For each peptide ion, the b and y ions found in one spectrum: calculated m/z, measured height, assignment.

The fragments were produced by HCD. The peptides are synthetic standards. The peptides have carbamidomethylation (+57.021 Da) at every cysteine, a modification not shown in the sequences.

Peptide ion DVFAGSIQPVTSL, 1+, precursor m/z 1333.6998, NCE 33
pk 132.102 1 [y1]
pk 215.103 20 [b2]
pk 219.134 6 [y2]
pk 320.182 32 [y3]
pk 362.171 66 [b3]
pk 419.250 4 [y4]
pk 433.208 36 [b4]
pk 490.230 35 [b5]
pk 516.303 100 [y5]
pk 577.262 41 [b6]
pk 644.361 28 [y6]
pk 690.346 8 [b7]
pk 818.404 6 [b8]
pk 915.457 2 [b9]

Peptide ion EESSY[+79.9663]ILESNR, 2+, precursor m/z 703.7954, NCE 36
pk 175.119 36 [y1]
pk 259.092 16 [b2]
pk 289.162 11 [y2]
pk 376.194 64 [y3]
pk 505.237 74 [y4]
pk 618.321 100 [y5]
pk 731.405 76 [y6]
pk 974.434 31 [y7]
pk 1061.466 26 [y8]
pk 1148.498 29 [y9]

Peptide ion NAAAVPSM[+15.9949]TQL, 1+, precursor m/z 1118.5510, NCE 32
pk 186.087 14 [b2]
pk 257.124 35 [b3]
pk 260.160 5 [y2]
pk 328.162 58 [b4]
pk 361.208 6 [y3]
pk 427.230 9 [b5]
pk 508.244 6 [y4]
pk 595.276 5 [y5]
pk 611.315 3 [b7]
pk 692.328 100 [y6]
pk 791.397 8 [y7]

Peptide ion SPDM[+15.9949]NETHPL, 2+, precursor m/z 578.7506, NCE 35
pk 132.102 3 [y1]
pk 185.092 13 [b2]
pk 229.155 100 [y2]
pk 300.119 14 [b3]
pk 366.214 8 [y3]
pk 447.154 4 [b4]
pk 464.677 2 [b8 2+]
pk 467.261 7 [y4]
pk 535.235 23 [y9 2+]
pk 561.197 3 [b5]
pk 596.304 4 [y5]
pk 690.240 5 [b6]
pk 710.347 10 [y6]
pk 791.288 3 [b7]
pk 857.382 6 [y7]
pk 928.346 5 [b8]
pk 972.409 14 [y8]

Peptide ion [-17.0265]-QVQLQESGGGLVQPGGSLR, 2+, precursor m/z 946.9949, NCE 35
pk 175.119 17 [y1]
pk 211.108 7 [b2]
pk 288.203 2 [y2]
pk 339.166 100 [b3]
pk 375.235 3 [y3]
pk 432.257 4 [y4]
pk 452.250 28 [b4]
pk 489.278 3 [y5]
pk 580.309 10 [b5]
pk 586.331 91 [y6]
pk 709.352 14 [b6]
pk 714.389 26 [y7]
pk 796.384 2 [b7]
pk 813.458 13 [y8]
pk 926.542 4 [y9]
pk 967.448 3 [b10]
pk 983.563 6 [y10]
pk 1040.585 8 [y11]
pk 1097.606 17 [y12]
pk 1184.638 26 [y13]
pk 1313.681 17 [y14]
pk 1441.739 6 [y15]